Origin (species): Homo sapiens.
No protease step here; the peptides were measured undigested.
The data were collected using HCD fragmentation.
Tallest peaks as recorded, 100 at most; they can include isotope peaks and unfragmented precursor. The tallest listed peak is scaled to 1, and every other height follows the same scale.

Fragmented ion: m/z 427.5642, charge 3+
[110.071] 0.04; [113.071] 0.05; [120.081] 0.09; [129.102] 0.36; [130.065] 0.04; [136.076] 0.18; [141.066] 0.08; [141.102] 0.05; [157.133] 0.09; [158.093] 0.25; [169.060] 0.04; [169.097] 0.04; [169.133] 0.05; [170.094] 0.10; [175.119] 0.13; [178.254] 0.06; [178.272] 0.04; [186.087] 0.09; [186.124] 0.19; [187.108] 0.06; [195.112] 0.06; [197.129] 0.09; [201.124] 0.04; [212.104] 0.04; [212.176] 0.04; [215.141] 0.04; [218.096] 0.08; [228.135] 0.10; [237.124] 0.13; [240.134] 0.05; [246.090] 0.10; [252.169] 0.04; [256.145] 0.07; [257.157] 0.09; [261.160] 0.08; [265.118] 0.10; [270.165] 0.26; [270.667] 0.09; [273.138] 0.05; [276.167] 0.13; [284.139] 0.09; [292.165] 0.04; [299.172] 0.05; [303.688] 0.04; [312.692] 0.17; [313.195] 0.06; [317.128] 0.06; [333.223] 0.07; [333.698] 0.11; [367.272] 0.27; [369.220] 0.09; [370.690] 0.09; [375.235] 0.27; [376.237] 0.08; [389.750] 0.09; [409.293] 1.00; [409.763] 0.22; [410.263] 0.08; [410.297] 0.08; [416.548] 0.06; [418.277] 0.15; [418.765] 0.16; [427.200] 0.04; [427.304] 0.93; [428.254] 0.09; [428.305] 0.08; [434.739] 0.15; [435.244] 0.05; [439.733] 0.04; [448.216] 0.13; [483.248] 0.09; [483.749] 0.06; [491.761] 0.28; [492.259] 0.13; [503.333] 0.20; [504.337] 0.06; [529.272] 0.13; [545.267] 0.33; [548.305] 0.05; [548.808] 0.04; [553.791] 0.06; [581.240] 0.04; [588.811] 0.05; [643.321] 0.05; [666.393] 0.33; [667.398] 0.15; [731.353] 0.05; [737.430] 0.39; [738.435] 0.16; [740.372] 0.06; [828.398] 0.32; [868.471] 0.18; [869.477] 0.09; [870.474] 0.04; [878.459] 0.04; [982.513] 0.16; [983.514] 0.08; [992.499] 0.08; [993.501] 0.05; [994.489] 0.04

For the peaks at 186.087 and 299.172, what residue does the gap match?
For a gap of 113.085, the match is leucine or isoleucine (L/I), with residue mass 113.084.

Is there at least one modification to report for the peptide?
No modification to report.

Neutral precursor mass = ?
A neutral mass of 1279.671 Da follows from (m/z − 1.00728) × 3.

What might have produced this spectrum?
NAINMAYKVTR
Confidence: secure

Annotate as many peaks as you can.
136.08,immonium Y
158.09,a2
169.06,b2-17
175.12,y1
186.09,b2
252.17,y4(2+)
276.17,y2
299.17,b3
317.13,internal NMA
333.70,y5(2+)
369.22,y6(2+)
375.24,y3
376.24,y3 M+1
434.74,y7(2+)
435.24,y7(2+) M+1
483.25,y8-17(2+)
483.75,y8-17(2+) M+1
491.76,y8(2+)
492.26,y8(2+) M+1
503.33,y4
504.34,y4 M+1
548.31,y9(2+)
548.81,y9(2+) M+1
553.79,b10(2+)
666.39,y5
667.40,y5 M+1
737.43,y6
738.44,y6 M+1
868.47,y7
869.48,y7 M+1
870.47,y7 M+2
982.51,y8
983.51,y8 M+1

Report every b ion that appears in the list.
b2, b3 and b10.